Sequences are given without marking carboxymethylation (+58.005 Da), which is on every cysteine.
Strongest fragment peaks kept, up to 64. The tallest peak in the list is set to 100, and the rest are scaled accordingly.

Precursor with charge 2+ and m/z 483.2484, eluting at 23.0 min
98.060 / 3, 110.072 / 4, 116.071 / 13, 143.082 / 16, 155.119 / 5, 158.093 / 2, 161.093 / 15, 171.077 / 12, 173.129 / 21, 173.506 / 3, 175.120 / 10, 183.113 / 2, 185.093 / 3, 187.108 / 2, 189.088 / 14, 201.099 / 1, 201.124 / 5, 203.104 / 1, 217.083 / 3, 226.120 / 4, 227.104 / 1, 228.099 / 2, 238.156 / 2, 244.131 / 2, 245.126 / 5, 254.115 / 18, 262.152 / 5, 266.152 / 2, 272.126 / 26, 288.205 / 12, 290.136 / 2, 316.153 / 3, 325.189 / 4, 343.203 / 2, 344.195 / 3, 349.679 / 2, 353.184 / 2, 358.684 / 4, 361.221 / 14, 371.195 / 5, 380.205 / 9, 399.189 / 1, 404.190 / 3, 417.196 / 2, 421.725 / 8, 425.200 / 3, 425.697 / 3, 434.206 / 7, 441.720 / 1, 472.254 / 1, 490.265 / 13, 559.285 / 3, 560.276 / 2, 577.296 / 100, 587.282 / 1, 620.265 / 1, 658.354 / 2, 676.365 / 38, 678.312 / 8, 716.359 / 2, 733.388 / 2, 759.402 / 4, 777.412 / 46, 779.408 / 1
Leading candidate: STTVSEVSR (secure, 99%)
Modified residues: none
Formula: C38H68N12O17
Calculated monoisotopic mass: 964.4825 Da
Error: -0.3 ppm
Backbone bonds with an ion: 7 of 8
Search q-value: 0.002
Protein: Paramyosin (MEDL_24660, A0A8S3RM96)
Protein positions: 83-91
Peptide ends: one end was not made by the enzyme
Stretches of unproven order: S1-T2
Interpreted peaks: 175.120 (y1), 262.152 (y2), 361.221 (y3), 490.265 (y4), 577.296 (y5), 676.365 (y6), 777.412 (y7), 189.088 (b2), 290.136 (b3), 158.093 (y1-NH3), 245.126 (y2-NH3), 344.195 (y3-NH3), 472.254 (y4-H2O), 559.285 (y5-H2O), 658.354 (y6-H2O), 759.402 (y7-H2O), 380.205 (y7-H2O++), 171.077 (b2-H2O), 272.126 (b3-H2O), 371.195 (b4-H2O), 161.093 (a2), 173.129 (TV-CO internal), 183.113 (TV-H2O internal), 185.093 (TT-H2O internal), 187.108 (VS internal), 201.124 (TV internal), 203.104 (TT internal), 217.083 (SE internal), 316.153 (VSE internal), 417.196 (TVSE internal)

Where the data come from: The sample comes from Mytilus edulis. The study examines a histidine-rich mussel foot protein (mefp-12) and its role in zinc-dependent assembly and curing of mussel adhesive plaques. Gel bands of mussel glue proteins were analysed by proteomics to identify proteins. Digest: trypsin. Mass spectrometer: Orbitrap Fusion.